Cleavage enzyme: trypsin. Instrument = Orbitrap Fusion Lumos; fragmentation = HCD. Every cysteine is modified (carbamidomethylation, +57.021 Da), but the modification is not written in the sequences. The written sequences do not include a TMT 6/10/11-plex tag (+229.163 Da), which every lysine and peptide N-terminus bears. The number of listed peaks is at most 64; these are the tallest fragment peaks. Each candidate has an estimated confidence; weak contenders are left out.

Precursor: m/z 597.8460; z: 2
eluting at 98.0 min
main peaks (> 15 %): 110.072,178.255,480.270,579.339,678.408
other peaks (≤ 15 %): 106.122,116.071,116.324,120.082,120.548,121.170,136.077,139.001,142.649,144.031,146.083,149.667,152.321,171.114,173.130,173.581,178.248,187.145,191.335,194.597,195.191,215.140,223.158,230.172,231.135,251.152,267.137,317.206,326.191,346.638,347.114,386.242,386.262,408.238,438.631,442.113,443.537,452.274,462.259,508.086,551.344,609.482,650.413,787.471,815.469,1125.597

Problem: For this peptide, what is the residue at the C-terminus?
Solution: F (phenylalanine).

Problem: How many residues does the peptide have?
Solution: Residue count: 8.

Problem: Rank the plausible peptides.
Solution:
- SYVVHLTF, 95%

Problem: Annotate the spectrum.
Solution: [(110.072, "H immonium"), (120.082, "F immonium"), (136.077, "Y immonium"), (187.145, "int(LT-CO)"), (215.140, "int(LT)"), (223.158, "int(HL-CO)"), (230.172, "tag ion"), (251.152, "int(HL)"), (267.137, "y2"), (317.206, "b1"), (408.238, "b5(2+)"), (452.274, "a2"), (462.259, "b2-H2O"), (480.270, "b2"), (551.344, "a3"), (579.339, "b3"), (650.413, "a4"), (678.408, "b4"), (787.471, "a5"), (815.469, "b5")]

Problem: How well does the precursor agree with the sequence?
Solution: A theoretical m/z of 597.8397 puts the error at +10.6 ppm.